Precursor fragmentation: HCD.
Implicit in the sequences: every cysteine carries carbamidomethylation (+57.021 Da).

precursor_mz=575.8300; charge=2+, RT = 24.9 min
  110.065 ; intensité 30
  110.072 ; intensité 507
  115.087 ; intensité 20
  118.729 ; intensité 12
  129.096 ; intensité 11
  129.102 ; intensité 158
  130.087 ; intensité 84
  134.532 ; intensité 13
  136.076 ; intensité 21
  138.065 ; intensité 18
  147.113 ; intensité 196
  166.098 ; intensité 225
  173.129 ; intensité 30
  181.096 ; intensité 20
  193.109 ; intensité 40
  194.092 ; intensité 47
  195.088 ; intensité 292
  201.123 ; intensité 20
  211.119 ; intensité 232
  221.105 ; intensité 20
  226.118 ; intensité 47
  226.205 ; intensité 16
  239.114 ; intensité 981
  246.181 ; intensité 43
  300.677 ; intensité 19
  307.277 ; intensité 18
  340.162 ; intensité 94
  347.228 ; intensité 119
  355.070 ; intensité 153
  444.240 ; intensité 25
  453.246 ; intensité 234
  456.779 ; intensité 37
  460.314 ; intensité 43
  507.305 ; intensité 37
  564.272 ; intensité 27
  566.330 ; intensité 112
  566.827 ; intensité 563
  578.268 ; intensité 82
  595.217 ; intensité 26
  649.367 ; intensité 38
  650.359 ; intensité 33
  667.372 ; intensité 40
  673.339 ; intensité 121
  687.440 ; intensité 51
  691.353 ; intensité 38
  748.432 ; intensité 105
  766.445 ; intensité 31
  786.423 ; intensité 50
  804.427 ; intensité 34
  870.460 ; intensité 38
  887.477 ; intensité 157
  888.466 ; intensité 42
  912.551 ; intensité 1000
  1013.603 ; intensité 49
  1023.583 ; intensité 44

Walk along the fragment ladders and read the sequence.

Neutral mass 1149.645 Da (precursor m/z 575.8300, 2+).

Starting from water plus a proton (19.018), the y series reads from the C-terminus:
y1 147.113: +128.095 = K
y2 246.181: +99.068 = V
y3 347.228: +101.047 = T
y4 460.314: +113.086 = L/I
y6 687.440: +227.126 = perhaps A + R, or L/I + N, or Q + V (order unknown)
y8 912.551: +225.111 = perhaps P + Q (order unknown)
y9 1013.603: +101.052 = T
What is left from the last y ion to MH+: 137.05 = H

From the N-terminus, the b series, with one proton (1.007) as its origin:
b2 239.114: +238.107 = perhaps H + T (order unknown)
b? 578.268: +339.154 = a gap, left open
b? 691.353: +113.085 = L/I

From b 578.268, y 687.440 and the neutral mass: 114.05 = N

From these steps alone: HT(225.111 Da)NLLTVK. L stands for leucine or isoleucine, which have the same mass.

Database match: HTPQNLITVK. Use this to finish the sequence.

225.111: PQ, 225.111 by calculation
Whole peptide: calculated 1149.651 Da, measured 1149.645.

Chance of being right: 90%
What each peak is: imm. H (110.072), y1-H2O (129.102), y1-NH3 (130.087), y1 (147.113), internal TV-CO (173.129), internal TV (201.123), a2 (211.119), b2-H2O (221.105), internal PQ (226.118), b2 (239.114), y2 (246.181), internal PQN (340.162), y3 (347.228), b8-H2O(2+) (444.240), b8(2+) (453.246), y8(2+) (456.779), y4 (460.314), y9(2+) (507.305), internal PQNLI (566.330), precursor-H2O(2+) (566.827), b5 (578.268), b6-H2O (673.339), y6 (687.440), b6 (691.353), b7-H2O (786.423), b8-H2O (887.477), b8-NH3 (888.466), y8 (912.551), y9 (1013.603)